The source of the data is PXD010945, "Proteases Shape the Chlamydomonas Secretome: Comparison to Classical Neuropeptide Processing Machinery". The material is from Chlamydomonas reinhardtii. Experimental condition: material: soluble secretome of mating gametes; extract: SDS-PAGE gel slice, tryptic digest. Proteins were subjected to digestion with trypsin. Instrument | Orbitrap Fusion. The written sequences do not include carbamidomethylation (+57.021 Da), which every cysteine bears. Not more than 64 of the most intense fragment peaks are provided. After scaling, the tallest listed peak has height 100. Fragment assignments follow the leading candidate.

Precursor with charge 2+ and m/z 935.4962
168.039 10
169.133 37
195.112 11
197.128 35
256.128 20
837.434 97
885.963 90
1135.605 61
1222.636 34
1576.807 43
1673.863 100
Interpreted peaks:
1135.61 y11
1222.64 y12 +S
1576.81 y15 +PAW
1673.86 y16 +P
837.43 y16²⁺
885.96 y17²⁺ +P
197.13 b2 +VP
169.13 a2
195.11 internal-PP
Candidates, best first:
1. VPPPAWSPVFASASVTTR [90%]
Modified residues: none
Elemental formula: C87H132N22O24
Mass error: -0.3 ppm
Bond coverage: 5 of 17
Measured neutral mass: 1868.978 Da